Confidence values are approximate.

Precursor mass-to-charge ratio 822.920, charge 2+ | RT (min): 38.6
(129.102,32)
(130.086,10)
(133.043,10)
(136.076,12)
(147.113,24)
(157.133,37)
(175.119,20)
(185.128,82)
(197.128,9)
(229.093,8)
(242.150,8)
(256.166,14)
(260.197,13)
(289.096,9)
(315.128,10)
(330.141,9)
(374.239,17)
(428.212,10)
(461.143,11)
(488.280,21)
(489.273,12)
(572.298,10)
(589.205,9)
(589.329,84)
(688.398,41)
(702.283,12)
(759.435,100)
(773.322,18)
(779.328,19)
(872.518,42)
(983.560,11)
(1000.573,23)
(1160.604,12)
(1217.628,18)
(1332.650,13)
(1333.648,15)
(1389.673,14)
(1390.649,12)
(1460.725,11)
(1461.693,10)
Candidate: IAAGN[Deamidated]GC[Carbamidomethyl]QIAVTNNIK (99%)
Mods: deamidation on N5 and carbamidomethylation on C7; Monoisotopic mass: 1643.8301 Da; Matched intensity: 87%; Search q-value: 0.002; Observed mass: 1643.825 Da; Order taken from the database: I1-A2
Peak labels:
759.44 → y7
589.33 → y5
185.13 → b2
872.52 → y8
688.40 → y6
157.13 → a2
129.10 → y1-18
147.11 → y1
1000.57 → y9
488.28 → y4
1217.63 → y11
773.32 → b8
374.24 → y3
1333.65 → y12 isotope
1389.67 → y13
256.17 → b3
260.20 → y2
1332.65 → y12
1160.60 → y10
1460.73 → y14
983.56 → y9-17
461.14 → int. N[Deamidated]GC[Carbamidomethyl]Q
572.30 → y5-17
315.13 → int. AAGN[Deamidated]
130.09 → y1-17
428.21 → b5
133.04 → imm(C(cam))
289.10 → int. C[Carbamidomethyl]Q
330.14 → int. TNN
229.09 → int. NN
242.15 → int. QI

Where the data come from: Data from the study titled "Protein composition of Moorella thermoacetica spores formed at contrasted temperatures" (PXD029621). Taxon: Moorella thermoacetica ATCC 39073. The study asks how sporulation temperature affects the structure and protein composition of Moorella thermoacetica spores. Spores were produced at the optimal (55 °C) or low-limit (45 °C) temperature, and total spore protein extracts were compared by label-free shotgun proteomics on three biological replicates per temperature. Recorded for this sample: strain: ATCC 39073; material: spores; treatment: sporulation at 55 °C; medium: meat liver agar; extract: total spore protein extract. Digest: trypsin. Instrument used: Exactive Plus. Fragmentation used: HCD.